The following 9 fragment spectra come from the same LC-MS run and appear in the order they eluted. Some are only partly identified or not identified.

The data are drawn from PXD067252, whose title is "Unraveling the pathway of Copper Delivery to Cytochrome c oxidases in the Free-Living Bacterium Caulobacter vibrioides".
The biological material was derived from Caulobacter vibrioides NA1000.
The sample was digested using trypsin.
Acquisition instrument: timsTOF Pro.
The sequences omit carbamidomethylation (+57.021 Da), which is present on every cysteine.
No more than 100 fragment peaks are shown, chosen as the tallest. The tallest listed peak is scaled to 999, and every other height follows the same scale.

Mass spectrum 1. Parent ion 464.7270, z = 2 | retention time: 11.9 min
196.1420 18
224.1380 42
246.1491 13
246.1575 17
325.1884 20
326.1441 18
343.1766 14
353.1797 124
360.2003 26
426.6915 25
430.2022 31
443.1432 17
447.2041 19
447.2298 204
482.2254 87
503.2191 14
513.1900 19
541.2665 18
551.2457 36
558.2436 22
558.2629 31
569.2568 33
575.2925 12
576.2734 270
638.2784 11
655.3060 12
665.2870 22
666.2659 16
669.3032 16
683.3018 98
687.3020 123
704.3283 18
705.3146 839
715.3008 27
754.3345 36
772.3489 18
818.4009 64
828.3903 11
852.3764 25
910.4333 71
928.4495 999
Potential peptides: no peptide assigned

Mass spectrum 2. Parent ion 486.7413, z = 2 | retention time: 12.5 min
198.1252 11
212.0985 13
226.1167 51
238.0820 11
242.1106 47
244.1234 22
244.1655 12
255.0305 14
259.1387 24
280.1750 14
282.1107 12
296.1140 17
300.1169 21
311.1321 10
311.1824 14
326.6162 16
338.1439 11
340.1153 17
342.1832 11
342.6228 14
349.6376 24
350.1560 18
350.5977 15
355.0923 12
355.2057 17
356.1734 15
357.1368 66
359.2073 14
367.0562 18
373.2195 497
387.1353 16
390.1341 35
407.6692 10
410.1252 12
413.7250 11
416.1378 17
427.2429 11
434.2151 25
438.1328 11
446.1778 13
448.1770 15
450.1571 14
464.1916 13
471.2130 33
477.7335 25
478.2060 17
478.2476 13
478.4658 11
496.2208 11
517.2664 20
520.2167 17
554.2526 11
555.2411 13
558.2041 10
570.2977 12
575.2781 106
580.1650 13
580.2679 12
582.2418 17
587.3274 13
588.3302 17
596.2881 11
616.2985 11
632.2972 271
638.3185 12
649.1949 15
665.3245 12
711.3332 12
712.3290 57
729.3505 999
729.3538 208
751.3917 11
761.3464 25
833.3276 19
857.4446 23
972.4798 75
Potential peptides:
- DKPGSDPTR [0.99]
Identified fragments: y3 (373.2195), y6 (632.2972), y7 (729.3538), y5 (575.2781), precursor (972.4798), y7-NH3 (712.3290), b2-H2O (226.1167), y4-NH3 (471.2130), precursor-H2O++ (477.7335), y2-NH3 (259.1387), y8 (857.4446), int. SDP (300.1169), y3-H2O (355.2057), y7-H2O++ (356.1734), int. PGSDPT (555.2411), y7-H2O (711.3332), int. SDP-H2O (282.1107)

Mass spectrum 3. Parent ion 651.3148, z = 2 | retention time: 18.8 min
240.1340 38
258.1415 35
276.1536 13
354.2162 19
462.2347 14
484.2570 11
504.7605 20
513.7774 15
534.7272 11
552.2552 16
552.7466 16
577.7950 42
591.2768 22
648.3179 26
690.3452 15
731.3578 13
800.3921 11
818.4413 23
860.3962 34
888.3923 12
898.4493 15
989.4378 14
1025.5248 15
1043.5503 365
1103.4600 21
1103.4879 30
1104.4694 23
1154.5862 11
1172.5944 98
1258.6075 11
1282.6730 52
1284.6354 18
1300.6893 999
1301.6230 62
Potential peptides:
- VVD(-18.01)QETGEDLSK [0.15]
- VVDQET(-18.01)GEDLSK [0.15]
Too few site-determining ions to place the modification firmly.
Identified fragments (first sequence): precursor (1301.6230), y8-H2O (860.3962), y10 (1103.4879), y6 (648.3179), y10++ (552.2552), y9-NH3 (989.4378), y7-H2O (731.3578)

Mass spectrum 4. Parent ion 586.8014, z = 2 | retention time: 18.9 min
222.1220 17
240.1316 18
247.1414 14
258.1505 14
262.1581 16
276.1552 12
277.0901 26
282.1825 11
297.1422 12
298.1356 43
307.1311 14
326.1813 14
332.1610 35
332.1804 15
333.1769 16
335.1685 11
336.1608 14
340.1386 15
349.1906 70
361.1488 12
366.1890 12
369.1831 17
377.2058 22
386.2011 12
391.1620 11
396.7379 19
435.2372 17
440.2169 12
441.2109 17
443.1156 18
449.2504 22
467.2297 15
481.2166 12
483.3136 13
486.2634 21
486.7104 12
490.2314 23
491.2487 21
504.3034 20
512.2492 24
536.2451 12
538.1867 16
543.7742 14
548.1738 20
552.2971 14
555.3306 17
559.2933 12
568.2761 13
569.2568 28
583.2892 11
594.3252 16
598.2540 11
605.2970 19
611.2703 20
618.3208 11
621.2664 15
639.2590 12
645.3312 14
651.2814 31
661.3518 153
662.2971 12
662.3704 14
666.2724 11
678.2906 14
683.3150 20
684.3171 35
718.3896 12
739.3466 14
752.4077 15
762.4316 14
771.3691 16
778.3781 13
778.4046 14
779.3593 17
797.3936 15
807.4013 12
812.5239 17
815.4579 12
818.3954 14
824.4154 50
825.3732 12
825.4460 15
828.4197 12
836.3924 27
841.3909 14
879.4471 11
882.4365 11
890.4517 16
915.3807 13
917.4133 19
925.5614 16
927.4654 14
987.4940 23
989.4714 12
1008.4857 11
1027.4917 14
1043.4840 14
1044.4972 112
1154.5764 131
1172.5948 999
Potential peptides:
- KGYYGNLTEK [0.99]
Identified fragments: precursor (1172.5948), y6 (661.3518), y9 (1044.4972), b3 (349.1906), y7 (824.4154), b3-NH3 (332.1610), b4 (512.2492), y8 (987.4940), y3 (377.2058), b6 (683.3150), b7-NH3 (779.3593), b7-H2O (778.3781), y2 (276.1552), y7-NH3 (807.4013), int. GNLT (386.2011), b8-H2O++ (440.2169), b8-H2O (879.4471), b9-H2O (1008.4857)

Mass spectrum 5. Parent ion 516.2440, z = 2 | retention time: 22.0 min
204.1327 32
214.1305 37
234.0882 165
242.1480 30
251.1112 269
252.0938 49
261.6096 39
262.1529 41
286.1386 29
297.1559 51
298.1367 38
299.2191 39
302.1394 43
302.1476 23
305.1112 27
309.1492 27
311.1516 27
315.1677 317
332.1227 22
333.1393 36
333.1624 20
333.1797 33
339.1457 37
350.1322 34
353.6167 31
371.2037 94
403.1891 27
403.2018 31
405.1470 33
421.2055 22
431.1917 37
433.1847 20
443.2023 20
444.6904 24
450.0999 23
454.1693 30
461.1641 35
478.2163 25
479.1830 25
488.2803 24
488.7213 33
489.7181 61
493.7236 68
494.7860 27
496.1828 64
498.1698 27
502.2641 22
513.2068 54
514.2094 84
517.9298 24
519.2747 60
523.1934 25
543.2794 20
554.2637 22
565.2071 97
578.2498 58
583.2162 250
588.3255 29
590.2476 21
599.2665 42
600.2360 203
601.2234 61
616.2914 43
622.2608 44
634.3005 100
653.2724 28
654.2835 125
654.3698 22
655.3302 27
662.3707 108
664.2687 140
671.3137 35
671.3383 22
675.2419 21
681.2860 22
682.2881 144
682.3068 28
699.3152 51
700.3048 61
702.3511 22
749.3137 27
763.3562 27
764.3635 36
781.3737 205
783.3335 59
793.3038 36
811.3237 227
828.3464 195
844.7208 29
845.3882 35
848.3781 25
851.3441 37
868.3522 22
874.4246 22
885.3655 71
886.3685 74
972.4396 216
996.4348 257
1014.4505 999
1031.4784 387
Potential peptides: none found

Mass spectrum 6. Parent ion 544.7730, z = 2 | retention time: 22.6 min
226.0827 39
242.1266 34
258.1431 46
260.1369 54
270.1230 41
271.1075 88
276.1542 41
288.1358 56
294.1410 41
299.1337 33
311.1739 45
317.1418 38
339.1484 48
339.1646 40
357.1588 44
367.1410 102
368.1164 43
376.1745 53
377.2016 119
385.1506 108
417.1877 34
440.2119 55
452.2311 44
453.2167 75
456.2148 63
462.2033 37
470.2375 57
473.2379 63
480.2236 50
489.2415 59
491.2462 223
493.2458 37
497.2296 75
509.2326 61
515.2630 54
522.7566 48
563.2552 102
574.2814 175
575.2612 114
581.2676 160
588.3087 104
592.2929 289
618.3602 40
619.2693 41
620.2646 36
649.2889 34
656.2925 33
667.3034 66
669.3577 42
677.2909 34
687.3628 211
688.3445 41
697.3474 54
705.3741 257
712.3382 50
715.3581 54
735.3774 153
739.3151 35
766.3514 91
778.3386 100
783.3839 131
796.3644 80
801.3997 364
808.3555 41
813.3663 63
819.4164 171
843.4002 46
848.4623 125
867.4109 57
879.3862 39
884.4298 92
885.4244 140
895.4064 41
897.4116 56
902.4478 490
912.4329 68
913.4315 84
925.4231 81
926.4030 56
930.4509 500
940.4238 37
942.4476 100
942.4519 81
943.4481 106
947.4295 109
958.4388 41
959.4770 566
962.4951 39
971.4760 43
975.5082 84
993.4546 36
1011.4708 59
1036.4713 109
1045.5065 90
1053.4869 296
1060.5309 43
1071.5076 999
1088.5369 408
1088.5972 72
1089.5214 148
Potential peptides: no confident match

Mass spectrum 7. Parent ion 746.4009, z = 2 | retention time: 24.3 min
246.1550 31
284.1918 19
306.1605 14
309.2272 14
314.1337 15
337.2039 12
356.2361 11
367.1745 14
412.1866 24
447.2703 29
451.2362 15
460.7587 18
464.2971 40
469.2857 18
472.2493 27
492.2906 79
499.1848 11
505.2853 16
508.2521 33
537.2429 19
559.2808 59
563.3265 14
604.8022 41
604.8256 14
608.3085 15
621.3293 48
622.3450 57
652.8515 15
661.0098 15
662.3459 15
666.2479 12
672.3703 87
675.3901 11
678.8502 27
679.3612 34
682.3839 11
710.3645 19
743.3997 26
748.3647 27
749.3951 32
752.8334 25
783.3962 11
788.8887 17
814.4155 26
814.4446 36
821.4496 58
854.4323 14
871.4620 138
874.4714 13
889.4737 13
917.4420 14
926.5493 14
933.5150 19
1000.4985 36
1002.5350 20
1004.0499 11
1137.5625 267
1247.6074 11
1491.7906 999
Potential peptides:
- AVLAHEGAALSPEAR [0.99]
Identified fragments: precursor (1491.7906), y11 (1137.5625), y9 (871.4620), y6 (672.3703), b5 (492.2906), y5 (559.2808), b6 (621.3293), y12++ (604.8022), a5 (464.2971), y8 (814.4446), y10 (1000.4985), b8 (749.3951), y2 (246.1550), y4 (472.2493), y7 (743.3997), b11-H2O (1002.5350), b3 (284.1918), b10 (933.5150), int. SPE (314.1337), y9-NH3 (854.4323)

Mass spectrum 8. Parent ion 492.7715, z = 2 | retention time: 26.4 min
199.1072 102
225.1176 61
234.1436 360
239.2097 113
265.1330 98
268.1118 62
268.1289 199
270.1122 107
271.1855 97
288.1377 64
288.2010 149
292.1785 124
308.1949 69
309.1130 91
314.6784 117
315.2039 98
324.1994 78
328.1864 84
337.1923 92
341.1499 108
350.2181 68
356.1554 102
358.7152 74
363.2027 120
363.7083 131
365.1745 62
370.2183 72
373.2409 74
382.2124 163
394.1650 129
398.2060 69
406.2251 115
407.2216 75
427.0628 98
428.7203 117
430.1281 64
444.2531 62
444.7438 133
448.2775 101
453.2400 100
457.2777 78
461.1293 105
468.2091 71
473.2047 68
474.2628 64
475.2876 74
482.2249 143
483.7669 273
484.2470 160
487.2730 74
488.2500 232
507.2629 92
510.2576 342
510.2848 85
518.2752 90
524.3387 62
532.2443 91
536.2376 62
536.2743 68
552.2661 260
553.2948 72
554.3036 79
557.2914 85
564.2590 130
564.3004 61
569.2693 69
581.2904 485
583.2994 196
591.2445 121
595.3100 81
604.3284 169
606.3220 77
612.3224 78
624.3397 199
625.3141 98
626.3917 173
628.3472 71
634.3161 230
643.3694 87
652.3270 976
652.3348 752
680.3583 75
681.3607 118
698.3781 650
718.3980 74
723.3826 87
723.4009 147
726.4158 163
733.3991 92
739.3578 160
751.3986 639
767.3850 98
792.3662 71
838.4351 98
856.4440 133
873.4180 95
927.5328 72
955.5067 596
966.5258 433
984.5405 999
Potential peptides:
- GVE(-18.01)LEAAVSK [0.85]
Identified fragments: precursor (984.5405), b7 (652.3270), b8 (751.3986), b6 (581.2904), y2 (234.1436), b5 (510.2576), precursor-H2O++ (483.7669), b7-H2O (634.3161), b3 (268.1289), y6 (604.3284), a8 (723.4009), b4-H2O (363.2027), y3-H2O (315.2039), b9 (838.4351), b8-H2O (733.3991), y5-H2O (457.2777), y5 (475.2876), a6 (553.2948), y9 (927.5328)

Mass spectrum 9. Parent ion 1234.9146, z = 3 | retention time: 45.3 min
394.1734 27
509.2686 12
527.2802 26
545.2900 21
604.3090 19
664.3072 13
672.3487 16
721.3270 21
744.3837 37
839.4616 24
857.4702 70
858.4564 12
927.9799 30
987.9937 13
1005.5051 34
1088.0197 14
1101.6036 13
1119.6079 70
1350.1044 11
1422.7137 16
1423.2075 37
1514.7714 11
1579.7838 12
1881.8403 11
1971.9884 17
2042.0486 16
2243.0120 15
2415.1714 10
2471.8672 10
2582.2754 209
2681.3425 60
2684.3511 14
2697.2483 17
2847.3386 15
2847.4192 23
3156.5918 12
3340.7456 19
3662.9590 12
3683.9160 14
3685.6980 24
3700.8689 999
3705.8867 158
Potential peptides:
- GGAGYVVQTTAPMNIGGEVAVNSCLLYEEGGNVSCK with an M+1 precursor [0.55]
Identified fragments: b11 (1005.5051), y3 (394.1734), y7 (721.3270), b7 (604.3090), y25 (2697.2483), y6 (664.3072), y17-H2O (1881.8403)